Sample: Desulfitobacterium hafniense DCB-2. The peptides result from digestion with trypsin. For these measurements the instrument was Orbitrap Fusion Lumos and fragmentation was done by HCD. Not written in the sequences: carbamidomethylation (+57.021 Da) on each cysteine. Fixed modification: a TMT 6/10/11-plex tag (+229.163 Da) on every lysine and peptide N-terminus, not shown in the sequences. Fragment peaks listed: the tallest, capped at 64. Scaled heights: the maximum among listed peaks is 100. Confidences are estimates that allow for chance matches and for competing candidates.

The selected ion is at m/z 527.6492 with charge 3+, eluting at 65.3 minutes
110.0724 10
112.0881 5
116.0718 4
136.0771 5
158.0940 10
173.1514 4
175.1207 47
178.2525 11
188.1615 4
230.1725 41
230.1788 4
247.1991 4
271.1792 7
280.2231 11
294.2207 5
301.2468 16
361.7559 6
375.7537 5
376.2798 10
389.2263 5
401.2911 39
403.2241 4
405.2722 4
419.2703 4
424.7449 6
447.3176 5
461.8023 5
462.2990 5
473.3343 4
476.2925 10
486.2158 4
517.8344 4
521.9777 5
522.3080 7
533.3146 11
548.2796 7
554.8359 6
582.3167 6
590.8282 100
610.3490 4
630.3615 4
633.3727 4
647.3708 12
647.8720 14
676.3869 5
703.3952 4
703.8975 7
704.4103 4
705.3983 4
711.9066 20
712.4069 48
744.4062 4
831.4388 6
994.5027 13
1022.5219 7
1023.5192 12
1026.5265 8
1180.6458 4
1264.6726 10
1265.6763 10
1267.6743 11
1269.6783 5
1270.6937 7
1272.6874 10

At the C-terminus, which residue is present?
Arginine [R].

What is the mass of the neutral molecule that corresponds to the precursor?
First m/z − 1.00728, then × 3: 1579.926 Da.

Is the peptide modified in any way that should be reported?
No modification to report.

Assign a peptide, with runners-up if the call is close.
KYSNNDLLR (0.99)

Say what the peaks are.
  112.0881 imm R-NH3
  136.0771 imm Y
  158.0940 y1-NH3
  175.1207 y1
  230.1725 tag ion
  271.1792 y2-NH3
  294.2207 b1(2+)
  375.7537 b2(2+)
  401.2911 y3
  419.2703 b3(2+)
  476.2925 b4(2+)
  521.9777 prec-NH3(3+)
  522.3080 prec-NH3(3+) iso1
  533.3146 b5(2+)
  582.3167 b6-NH3(2+)
  590.8282 b6(2+)
  630.3615 y5
  647.3708 b7(2+)
  647.8720 b7(2+) iso1
  744.4062 y6
  831.4388 y7
  994.5027 y8
  1180.6458 b6

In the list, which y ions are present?
y1, y3, y5, y6, y7 and y8.

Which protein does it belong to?
Transcriptional regulator, MerR family (Dhaf_4233, B8FUH0), residues 44 to 52.

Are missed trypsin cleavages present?
Count: 1. Location: after K1.

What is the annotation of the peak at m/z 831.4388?
m/z 831.4388 is due to y7, that is, the last 7 residues (SNNDLLR), charge 1+.